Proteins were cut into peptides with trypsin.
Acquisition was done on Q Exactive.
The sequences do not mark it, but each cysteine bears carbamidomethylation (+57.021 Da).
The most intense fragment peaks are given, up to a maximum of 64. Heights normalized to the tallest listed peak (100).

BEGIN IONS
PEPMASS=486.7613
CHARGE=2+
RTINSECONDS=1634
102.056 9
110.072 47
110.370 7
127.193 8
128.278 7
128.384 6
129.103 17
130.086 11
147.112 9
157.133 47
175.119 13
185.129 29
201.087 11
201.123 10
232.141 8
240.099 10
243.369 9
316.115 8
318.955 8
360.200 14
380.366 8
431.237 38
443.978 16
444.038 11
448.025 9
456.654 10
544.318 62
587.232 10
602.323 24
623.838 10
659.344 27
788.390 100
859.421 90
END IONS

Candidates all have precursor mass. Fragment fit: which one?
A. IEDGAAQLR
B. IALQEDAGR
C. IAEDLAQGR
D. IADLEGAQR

C (IAEDLAQGR).

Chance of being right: 99%
Fragment annotation:
| m/z | ion |
|---|---|
| 102.056 | imm. E |
| 157.133 | a2 |
| 175.119 | y1 |
| 185.129 | b2 |
| 201.087 | internal-AE |
| 232.141 | y2 |
| 316.115 | internal-AED |
| 360.200 | y3 |
| 431.237 | y4 |
| 544.318 | y5 |
| 659.344 | y6 |
| 788.390 | y7 |
| 859.421 | y8 |